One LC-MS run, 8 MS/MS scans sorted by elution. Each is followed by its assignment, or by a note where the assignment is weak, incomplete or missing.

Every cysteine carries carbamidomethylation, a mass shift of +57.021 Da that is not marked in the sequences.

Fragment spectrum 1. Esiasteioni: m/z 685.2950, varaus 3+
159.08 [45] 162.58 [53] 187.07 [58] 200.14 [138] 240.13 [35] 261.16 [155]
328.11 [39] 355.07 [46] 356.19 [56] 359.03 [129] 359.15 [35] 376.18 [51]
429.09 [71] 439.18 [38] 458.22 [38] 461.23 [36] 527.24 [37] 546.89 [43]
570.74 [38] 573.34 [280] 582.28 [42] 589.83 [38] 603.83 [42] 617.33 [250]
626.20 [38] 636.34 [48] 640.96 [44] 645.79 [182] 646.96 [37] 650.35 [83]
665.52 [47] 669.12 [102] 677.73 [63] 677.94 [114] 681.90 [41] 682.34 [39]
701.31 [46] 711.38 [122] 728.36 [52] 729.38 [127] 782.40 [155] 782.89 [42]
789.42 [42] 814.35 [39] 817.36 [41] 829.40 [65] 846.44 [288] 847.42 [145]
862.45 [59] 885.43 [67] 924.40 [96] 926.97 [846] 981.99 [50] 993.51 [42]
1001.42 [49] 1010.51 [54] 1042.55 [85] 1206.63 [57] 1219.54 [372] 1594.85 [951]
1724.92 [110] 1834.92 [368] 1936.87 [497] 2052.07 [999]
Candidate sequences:
1) DALKDHEDESSSS[Phospho]PVTTR	0.35
2) DALKDHEDESSS[Phospho]SPVTTR	0.05
3) none of these	0.60
Assigned peaks for the first candidate: 159.08 -> a2; 187.07 -> b2; 527.24 -> b9^2; 570.74 -> b10^2; 573.34 -> y5; 729.38 -> y7-98; 885.43 -> y16-98^2; 924.40 -> b8; 1001.42 -> y9

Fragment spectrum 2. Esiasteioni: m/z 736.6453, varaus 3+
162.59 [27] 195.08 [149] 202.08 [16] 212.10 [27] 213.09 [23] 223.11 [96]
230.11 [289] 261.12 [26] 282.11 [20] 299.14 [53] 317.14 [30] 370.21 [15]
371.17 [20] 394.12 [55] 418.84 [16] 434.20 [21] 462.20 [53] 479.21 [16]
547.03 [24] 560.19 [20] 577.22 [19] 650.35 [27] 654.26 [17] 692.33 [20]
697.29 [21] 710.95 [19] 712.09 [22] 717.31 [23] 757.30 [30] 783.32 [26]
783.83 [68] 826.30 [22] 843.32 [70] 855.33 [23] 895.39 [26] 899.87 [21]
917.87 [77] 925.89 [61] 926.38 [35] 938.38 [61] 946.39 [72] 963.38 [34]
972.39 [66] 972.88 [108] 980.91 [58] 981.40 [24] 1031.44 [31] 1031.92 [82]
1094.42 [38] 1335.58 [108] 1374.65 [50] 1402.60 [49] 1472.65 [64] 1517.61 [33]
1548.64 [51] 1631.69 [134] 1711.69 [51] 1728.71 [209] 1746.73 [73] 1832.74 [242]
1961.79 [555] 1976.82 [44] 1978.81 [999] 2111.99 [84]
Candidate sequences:
1) TQSYYDDLKNHHEN[Deamidated]NSNQ	0.75
2) TQSYYDDLKNHHENN[Deamidated]SNQ	0.20
Assigned peaks for the first candidate: 202.08 -> int. NS; 212.10 -> b2-18; 213.09 -> b2-17; 230.11 -> b2; 261.12 -> y2; 299.14 -> b3-18; 317.14 -> b3; 394.12 -> int. YDD; 462.20 -> y4; 560.19 -> y5-17; 577.22 -> y5; 717.31 -> y12-17^2; 826.30 -> y7-17; 843.32 -> y7; 855.33 -> b7-18; 946.39 -> y15^2; 980.91 -> y16-18^2; 981.40 -> y16-17^2; 1031.44 -> b17^2; 1094.42 -> y9; 1335.58 -> y11; 1548.64 -> y13-17; 1631.69 -> b13; 1711.69 -> y14-17; 1728.71 -> y14; 1746.73 -> b14; 1961.79 -> y16-17; 1978.81 -> y16

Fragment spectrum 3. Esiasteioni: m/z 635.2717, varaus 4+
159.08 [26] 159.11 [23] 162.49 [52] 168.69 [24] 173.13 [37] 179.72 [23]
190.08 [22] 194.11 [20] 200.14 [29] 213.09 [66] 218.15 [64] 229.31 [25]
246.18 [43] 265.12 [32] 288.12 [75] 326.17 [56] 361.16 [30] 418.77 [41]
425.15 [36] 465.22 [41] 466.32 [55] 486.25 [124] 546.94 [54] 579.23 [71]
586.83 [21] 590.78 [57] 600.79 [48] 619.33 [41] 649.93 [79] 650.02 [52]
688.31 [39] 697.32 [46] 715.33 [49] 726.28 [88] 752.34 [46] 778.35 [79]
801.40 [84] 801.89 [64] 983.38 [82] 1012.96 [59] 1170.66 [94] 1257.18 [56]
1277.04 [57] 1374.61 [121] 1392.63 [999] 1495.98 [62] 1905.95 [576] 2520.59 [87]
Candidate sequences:
1) M[Oxidation]NYTAEQEYPDLSQHNN[Deamidated]HMAK	0.60
2) M[Oxidation]NYTAEQEYPDLSQHN[Deamidated]NHMAK	0.25
Assigned peaks for the first candidate: 200.14 -> y2-18; 213.09 -> int. PD; 218.15 -> y2; 326.17 -> int. PDL; 425.15 -> b3; 486.25 -> y4; 579.23 -> b5-18; 590.78 -> y10^2; 688.31 -> y12-17^2; 726.28 -> b6; 778.35 -> y13^2; 983.38 -> b8; 1374.61 -> y12-18; 1392.63 -> y12

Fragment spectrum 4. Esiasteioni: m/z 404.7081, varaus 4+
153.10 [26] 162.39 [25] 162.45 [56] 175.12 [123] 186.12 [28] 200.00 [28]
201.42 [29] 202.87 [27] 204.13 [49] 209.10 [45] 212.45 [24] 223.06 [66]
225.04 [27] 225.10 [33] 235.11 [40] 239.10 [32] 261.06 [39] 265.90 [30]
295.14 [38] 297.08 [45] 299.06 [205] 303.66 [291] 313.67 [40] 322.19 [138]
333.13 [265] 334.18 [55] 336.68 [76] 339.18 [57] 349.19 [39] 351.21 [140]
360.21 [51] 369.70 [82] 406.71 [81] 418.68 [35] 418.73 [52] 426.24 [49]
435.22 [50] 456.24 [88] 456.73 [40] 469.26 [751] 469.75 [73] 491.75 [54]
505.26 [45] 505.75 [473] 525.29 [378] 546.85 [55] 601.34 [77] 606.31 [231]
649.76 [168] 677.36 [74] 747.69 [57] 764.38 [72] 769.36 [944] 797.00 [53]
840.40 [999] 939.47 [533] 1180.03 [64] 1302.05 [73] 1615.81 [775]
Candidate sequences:
1) RRPDEN[Deamidated]AVAHFFR	0.95
Modified residues: deamidation on N6 | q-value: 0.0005
Assigned peaks: 175.12 -> y1; 209.10 -> int. AH; 295.14 -> y4-17^2; 303.66 -> y4^2; 322.19 -> y2; 339.18 -> y5^2; 469.26 -> y3; 505.75 -> b9^2; 525.29 -> b4; 606.31 -> y4; 677.36 -> y5; 769.36 -> b6; 840.40 -> b7; 939.47 -> b8; 1615.81 -> precursor

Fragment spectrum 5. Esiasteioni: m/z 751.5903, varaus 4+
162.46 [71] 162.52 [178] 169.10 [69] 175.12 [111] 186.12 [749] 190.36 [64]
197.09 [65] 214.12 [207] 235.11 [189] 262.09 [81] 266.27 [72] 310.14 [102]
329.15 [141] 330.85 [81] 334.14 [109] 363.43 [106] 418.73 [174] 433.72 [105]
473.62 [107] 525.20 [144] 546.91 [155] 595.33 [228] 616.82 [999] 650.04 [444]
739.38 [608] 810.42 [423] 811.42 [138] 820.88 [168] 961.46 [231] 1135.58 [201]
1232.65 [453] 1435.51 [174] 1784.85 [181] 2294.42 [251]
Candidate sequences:
1) NVDFADN[Deamidated]GTFTCDAKNPPDIAGSPSHVR	0.85
2) none of these	0.15
Modified residues: deamidation on N7
Assigned peaks: 175.12 -> y1; 186.12 -> a2; 197.09 -> b2-17; 214.12 -> b2; 310.14 -> int. PPD; 329.15 -> b3; 334.14 -> int. DFA; 595.33 -> y5; 616.82 -> y12^2; 739.38 -> y7; 810.42 -> y8; 961.46 -> y18^2; 1135.58 -> y11; 1232.65 -> y12

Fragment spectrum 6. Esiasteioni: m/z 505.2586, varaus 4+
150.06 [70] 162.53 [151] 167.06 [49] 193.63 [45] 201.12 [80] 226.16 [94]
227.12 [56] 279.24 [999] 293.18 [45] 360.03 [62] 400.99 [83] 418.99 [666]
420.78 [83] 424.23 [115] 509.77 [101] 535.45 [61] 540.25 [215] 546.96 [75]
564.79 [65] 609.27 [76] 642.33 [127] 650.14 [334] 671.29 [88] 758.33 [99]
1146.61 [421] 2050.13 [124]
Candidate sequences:
1) KPPPSKDPLADLSMKDFM picked at isotope +1	0.90
Modified residues: none | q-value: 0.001
Assigned peaks: 150.06 -> y1; 226.16 -> b2; 424.23 -> b8^2; 540.25 -> y4; 671.29 -> y5; 758.33 -> y6; 1146.61 -> b11

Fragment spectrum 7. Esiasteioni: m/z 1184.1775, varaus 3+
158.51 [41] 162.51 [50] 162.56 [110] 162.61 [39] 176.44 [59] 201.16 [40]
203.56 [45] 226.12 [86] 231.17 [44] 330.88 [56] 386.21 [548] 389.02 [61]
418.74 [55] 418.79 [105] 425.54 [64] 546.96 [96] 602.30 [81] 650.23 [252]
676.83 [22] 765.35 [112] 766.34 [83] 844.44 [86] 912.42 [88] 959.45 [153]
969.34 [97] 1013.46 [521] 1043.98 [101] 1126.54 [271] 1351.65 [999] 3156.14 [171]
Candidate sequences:
1) T[Phospho]HVGSTFLNPDGDSGTEADSEPQLTFYTDPNR picked at isotope +2	0.20
2) THVGS[Phospho]TFLNPDGDSGTEADSEPQLTFYTDPNR picked at isotope +2	0.15
3) THVGST[Phospho]FLNPDGDSGTEADSEPQLTFYTDPNR picked at isotope +2	0.10
4) THVGSTFLNPDGDSGTEADS[Phospho]EPQLTFYTDPNR picked at isotope +2	0.05
5) none of these	0.50
Assigned peaks for the first candidate: 226.12 -> int. PQ; 386.21 -> y3; 602.30 -> y5; 765.35 -> y6; 912.42 -> y7; 1013.46 -> y8; 1126.54 -> y9; 1351.65 -> y11

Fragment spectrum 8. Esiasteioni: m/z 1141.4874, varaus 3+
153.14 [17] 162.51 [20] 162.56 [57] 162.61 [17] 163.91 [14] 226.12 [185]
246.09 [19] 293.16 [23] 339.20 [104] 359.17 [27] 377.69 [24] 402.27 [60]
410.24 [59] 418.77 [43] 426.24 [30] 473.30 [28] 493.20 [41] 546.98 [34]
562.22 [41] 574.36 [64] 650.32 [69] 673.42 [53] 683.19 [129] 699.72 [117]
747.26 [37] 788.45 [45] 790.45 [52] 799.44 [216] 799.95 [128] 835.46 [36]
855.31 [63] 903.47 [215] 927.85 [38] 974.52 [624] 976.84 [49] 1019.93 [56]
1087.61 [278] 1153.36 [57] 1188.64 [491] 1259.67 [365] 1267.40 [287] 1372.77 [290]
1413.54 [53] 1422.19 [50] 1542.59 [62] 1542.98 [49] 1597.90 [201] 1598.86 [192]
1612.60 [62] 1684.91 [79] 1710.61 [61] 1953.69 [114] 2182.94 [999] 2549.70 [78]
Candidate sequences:
1) HSHMS[Phospho]S[Phospho]S[Phospho]GSINMLESPQLATLADDVTAALAK	0.20
2) HSHMS[Phospho]SS[Phospho]GS[Phospho]INMLESPQLATLADDVTAALAK	0.20
3) HSHMS[Phospho]S[Phospho]SGS[Phospho]INMLESPQLATLADDVTAALAK	0.20
4) HSHMSS[Phospho]S[Phospho]GS[Phospho]INMLESPQLATLADDVTAALAK	0.15
5) none of these	0.25
Assigned peaks for the first candidate: 226.12 -> int. PQ; 246.09 -> int. NM; 339.20 -> int. PQL; 359.17 -> int. INM; 402.27 -> y4; 410.24 -> int. PQLA; 473.30 -> y5; 493.20 -> b4; 562.22 -> b5-98; 574.36 -> y6; 673.42 -> y7; 683.19 -> b11^2; 699.72 -> b12-98^2; 788.45 -> y8; 790.45 -> y16-18^2; 799.44 -> y16^2; 903.47 -> y9; 974.52 -> y10; 1087.61 -> y11; 1153.36 -> b10-98; 1188.64 -> y12; 1259.67 -> y13; 1267.40 -> b11-98; 1372.77 -> y14; 1597.90 -> y16; 1684.91 -> y17

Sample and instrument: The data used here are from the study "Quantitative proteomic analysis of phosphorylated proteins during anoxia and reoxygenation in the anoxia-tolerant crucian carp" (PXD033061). Origin (species): Carassius carassius. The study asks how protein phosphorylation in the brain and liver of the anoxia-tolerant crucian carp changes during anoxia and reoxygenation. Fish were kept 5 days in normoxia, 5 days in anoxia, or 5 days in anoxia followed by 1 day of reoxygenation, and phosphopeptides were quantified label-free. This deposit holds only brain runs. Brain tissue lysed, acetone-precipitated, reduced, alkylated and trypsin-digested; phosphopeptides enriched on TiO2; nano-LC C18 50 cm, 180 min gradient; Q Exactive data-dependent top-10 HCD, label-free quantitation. Proteolysis: trypsin. The mass spectrometer was Q Exactive.